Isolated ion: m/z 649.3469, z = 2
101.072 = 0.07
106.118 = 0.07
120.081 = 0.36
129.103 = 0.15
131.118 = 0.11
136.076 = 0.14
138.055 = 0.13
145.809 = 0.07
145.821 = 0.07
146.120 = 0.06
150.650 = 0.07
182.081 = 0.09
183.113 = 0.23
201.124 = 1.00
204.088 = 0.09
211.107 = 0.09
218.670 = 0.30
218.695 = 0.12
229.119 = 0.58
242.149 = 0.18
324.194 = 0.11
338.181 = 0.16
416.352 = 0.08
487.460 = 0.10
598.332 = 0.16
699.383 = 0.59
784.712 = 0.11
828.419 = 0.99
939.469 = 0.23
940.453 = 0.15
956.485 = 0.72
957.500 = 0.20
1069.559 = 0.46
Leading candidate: EVLQETFIRY (prob. 0.99)
Error: +6.0 ppm | Intensity explained: 74% | Protein match: DmX-like protein 2 (DMXL2, Q8TDJ6) | Residues: 2622-2631 | Measured neutral mass: 1296.679 Da | Residues whose order the peaks leave open: E1-V2, F7-I8
What each peak is:
101.072 = 0.07 "imm(Q)"
106.118 = 0.07 "none"
120.081 = 0.36 "imm(F)"
129.103 = 0.15 "none"
131.118 = 0.11 "none"
136.076 = 0.14 "imm(Y)"
138.055 = 0.13 "none"
145.809 = 0.07 "none"
145.821 = 0.07 "none"
146.120 = 0.06 "none"
150.650 = 0.07 "none"
182.081 = 0.09 "y1"
183.113 = 0.23 "none"
201.124 = 1.00 "a2"
204.088 = 0.09 "none"
211.107 = 0.09 "b2-H2O"
218.670 = 0.30 "none"
218.695 = 0.12 "none"
229.119 = 0.58 "b2"
242.149 = 0.18 "internal LQ"
324.194 = 0.11 "b3-H2O"
338.181 = 0.16 "y2"
416.352 = 0.08 "none"
487.460 = 0.10 "none"
598.332 = 0.16 "y4"
699.383 = 0.59 "y5"
784.712 = 0.11 "none"
828.419 = 0.99 "y6"
939.469 = 0.23 "y7-NH3"
940.453 = 0.15 "none"
956.485 = 0.72 "y7"
957.500 = 0.20 "none"
1069.559 = 0.46 "y8"

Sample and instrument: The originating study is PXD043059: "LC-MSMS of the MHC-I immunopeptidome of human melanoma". Sample: Homo sapiens. Recorded for this sample: extract: MHC class I immunoprecipitated peptides. The peptides went into the measurement without being digested by a protease. The data come from orbitrap.